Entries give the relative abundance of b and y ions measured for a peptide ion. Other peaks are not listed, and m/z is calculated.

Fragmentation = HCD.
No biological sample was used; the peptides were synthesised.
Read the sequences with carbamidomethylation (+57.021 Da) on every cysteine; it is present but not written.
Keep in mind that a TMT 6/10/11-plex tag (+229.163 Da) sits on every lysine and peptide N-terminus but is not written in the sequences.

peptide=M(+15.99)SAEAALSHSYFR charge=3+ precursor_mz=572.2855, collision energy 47
175.1190 100 y1
322.1874 18 y2
355.1745 19 y5++
377.2056 19 b1
464.2376 33 b2
485.2507 23 y3
535.2748 22 b3
572.2827 92 y4
664.3173 64 b4
709.3416 30 y5
735.3544 40 b5
796.3737 44 y6
806.3916 16 b6
909.4577 13 y7
980.4948 6 y8

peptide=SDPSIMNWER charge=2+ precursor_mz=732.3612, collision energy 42
175.1190 50 y1
304.1616 5 y2
317.2022 18 b1
432.2292 100 b2
490.2408 5 y3
529.2819 2 b3
604.2838 5 y4
616.3140 27 b4
729.3980 22 b5
735.3243 6 y5
860.4385 7 b6
935.4404 3 y7
974.4814 12 b7
1032.4932 71 y8

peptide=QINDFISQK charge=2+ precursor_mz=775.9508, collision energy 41
358.2288 100 b1
376.2757 41 y1
471.3128 23 b2
504.3343 19 y2
585.3558 13 b3
591.3663 55 y3
700.3827 100 b4
704.4504 14 y4
847.4511 32 b5
851.5188 20 y5
960.5352 14 b6
966.5458 7 y6
1047.5673 6 b7
1080.5887 9 y7
1175.6259 2 b8
1193.6727 7 y8

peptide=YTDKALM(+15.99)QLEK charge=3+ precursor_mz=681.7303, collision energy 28
376.2757 33 y1
505.3183 67 y2
519.3052 67 b5++
575.8472 100 b6++
609.3082 100 b3
618.4024 33 y3
649.3649 67 b7++
713.3942 33 b8++
717.9413 100 y8++

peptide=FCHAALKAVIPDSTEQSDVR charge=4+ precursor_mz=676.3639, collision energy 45
175.1190 39 y1
274.1874 100 y2
337.6677 96 b3++
373.1863 66 b4++
377.2386 19 b1
389.2143 4 y3
408.7048 45 b5++
429.5863 43 b7+++
453.2654 12 b8+++
465.2469 5 b6++
476.2463 7 y4
537.2693 57 b2
604.3049 15 y5
643.8758 29 b7++
673.3333 1 y12++
674.3282 22 b3
679.3944 25 b8++
728.9286 12 b9++
733.3475 10 y6
745.3653 11 b4
785.4706 3 b10++
816.4024 11 b5
834.3952 7 y7
921.4272 23 y8
929.4865 6 b6
1036.4541 12 y9
1133.5070 20 y10
1246.5909 2 y11

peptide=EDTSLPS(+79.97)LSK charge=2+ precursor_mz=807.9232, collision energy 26
359.2128 16 b1
376.2757 26 y1
463.3078 19 y2
474.2397 52 b2
575.2874 14 b3
576.3918 23 y3
662.3195 38 b4
775.4035 100 b5
840.4429 8 y5
872.4563 3 b6
1141.6067 8 y8

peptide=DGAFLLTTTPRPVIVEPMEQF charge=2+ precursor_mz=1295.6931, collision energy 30
294.1448 10 y2
345.1971 78 b1
402.2186 11 b2
423.1874 6 y3
473.2557 37 b3
620.3242 49 b4
651.2807 78 y5
733.4082 65 b5
780.3232 8 y6
846.4922 77 b6
856.5009 11 b14++
906.0350 10 b15++
947.5400 31 b7
970.5563 100 b16++
1019.0828 14 b17++
1048.5876 12 b8
1084.6030 31 b18++
1149.1243 89 b19++
1149.6353 88 b9
1188.5969 6 y10
1213.1536 85 b20++
1441.7509 32 y12
1542.7985 10 y13
1643.8462 12 y14
1711.9944 5 b14
1744.8938 22 y15
1857.9779 17 y16
1940.1055 17 b16

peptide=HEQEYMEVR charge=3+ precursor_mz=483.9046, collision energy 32
175.1190 30 y1
184.1182 13 b1++
248.6395 19 b2++
267.6389 5 y4++
274.1874 70 y2
312.6688 91 b3++
349.1705 4 y5++
367.2291 82 b1
377.1901 78 b4++
403.2299 51 y3
458.7217 19 b5++
496.2717 62 b2
524.2420 2 b6++
534.2704 100 y4
624.3303 24 b3
697.3338 91 y5
753.3729 42 b4
826.3763 53 y6
916.4362 9 b5
954.4349 6 y7
1047.4767 2 b6